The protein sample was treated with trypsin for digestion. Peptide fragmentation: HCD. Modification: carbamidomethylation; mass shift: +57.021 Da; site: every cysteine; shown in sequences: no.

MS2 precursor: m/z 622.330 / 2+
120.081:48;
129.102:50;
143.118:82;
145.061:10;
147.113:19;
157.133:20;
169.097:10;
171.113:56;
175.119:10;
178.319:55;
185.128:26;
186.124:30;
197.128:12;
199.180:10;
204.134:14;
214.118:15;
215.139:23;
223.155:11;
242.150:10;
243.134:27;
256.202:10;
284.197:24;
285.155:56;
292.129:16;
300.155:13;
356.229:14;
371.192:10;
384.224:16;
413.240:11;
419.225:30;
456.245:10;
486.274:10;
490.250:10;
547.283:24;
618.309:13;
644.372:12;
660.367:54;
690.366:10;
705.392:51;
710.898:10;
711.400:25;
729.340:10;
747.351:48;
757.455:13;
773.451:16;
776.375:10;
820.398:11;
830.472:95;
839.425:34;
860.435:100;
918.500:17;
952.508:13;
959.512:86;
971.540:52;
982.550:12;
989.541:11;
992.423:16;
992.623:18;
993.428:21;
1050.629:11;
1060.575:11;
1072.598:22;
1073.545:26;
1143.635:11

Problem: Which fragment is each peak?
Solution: y1-H2O = 129.102, a2 = 143.118, y1 = 147.113, b2 = 171.113, b3 = 285.155, a4 = 356.229, IEQ internal = 371.192, b4 = 384.224, NVIE internal = 456.245, y4 = 490.250, y5 = 618.309, y6-H2O = 729.340, y6 = 747.351, y7 = 860.435, y8 = 959.512, y9 = 1073.545

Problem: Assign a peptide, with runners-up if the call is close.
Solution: GINVIEQDLDK (almost certain)

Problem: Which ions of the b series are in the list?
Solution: b2, b3 and b4.